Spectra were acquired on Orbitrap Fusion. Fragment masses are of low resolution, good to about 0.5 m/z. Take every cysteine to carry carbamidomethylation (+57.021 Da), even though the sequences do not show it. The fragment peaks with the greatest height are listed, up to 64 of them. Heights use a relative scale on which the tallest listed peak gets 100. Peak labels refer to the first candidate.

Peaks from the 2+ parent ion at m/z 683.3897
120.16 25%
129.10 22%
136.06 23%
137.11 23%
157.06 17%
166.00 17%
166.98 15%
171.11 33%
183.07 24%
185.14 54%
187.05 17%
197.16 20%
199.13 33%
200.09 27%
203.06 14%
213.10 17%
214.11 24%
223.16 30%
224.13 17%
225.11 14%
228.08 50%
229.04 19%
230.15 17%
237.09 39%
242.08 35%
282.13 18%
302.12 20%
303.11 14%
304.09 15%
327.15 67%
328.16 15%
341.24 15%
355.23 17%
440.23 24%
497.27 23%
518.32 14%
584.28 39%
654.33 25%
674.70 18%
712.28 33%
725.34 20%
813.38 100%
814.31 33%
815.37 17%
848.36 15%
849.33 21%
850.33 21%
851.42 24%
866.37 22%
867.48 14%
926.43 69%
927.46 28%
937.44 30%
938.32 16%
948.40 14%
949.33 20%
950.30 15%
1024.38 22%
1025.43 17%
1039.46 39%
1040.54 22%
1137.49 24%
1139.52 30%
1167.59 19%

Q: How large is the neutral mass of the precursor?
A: The calculation (m/z − 1.00728) × 2 returns 1364.765 Da.

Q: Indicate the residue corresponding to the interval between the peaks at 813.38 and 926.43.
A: Peak-to-peak difference 113.05; matches leucine or isoleucine (L/I), residue mass 113.08.

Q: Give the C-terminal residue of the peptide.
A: R (arginine).

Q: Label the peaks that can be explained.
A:
185.14	y1
497.27	y4
584.28	y5
712.28	y6
813.38	y7
926.43	y8
1039.46	y9
1167.59	y10
199.13	b2
327.15	b3
440.23	b4
654.33	b6
851.42	b8-H2O
948.40	b9-H2O
171.11	a2
814.31	y7 M+1
927.46	y8 M+1
1040.54	y9 M+1

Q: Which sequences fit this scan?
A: VVQLITQSPSQR(+10) 0.99

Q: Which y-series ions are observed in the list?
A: y1, y4, y5, y6, y7, y8, y9 and y10.

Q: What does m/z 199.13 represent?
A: The identity of the m/z 199.13 peak is b2: the first 2 residues (VV), charge 1+.